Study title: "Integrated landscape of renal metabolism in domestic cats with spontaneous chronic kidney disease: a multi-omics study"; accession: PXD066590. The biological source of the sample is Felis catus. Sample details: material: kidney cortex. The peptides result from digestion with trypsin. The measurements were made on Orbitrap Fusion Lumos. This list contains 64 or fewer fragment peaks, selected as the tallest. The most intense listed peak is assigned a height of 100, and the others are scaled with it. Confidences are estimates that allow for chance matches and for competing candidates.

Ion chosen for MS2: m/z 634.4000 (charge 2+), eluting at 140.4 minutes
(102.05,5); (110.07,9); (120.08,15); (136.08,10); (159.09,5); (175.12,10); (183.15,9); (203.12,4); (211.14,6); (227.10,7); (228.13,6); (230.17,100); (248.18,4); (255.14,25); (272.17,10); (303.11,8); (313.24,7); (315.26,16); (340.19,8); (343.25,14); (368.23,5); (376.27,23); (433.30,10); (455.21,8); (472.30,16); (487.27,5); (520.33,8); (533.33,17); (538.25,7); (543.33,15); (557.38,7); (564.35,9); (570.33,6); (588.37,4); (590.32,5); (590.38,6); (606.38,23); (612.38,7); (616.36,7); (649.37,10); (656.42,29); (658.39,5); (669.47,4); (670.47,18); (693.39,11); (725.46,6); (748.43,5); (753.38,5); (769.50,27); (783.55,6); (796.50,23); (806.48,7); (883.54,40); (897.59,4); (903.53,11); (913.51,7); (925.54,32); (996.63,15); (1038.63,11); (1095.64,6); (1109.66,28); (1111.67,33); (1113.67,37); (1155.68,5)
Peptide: (tmt)-IEALLNLPR (very high, 99%)
Mods: a TMT 6/10/11-plex tag on the N-terminus
Precursor error: -0.6 ppm
Bond coverage: 8 of 8
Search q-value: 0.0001
Protein: Complex I assembly factor TIMMDC1, mitochondrial (A0ABI7Y7D1)
Species: Felis catus
Measured neutral mass: 1266.785 Da
Stretches of unproven order: none
Peak identities:
- intact tag, 230.17
- b6, 883.54
- y8, 925.54
- b4, 656.42
- b5, 769.50
- y2-NH3, 255.14
- y7, 796.50
- b2, 472.30
- a1, 315.26
- b7, 996.63
- b3, 543.33
- b1, 343.25
- y2, 272.17
- y1, 175.12
- y5, 612.38
- y6, 725.46
- immonium E, 102.05
- y3-NH3, 368.23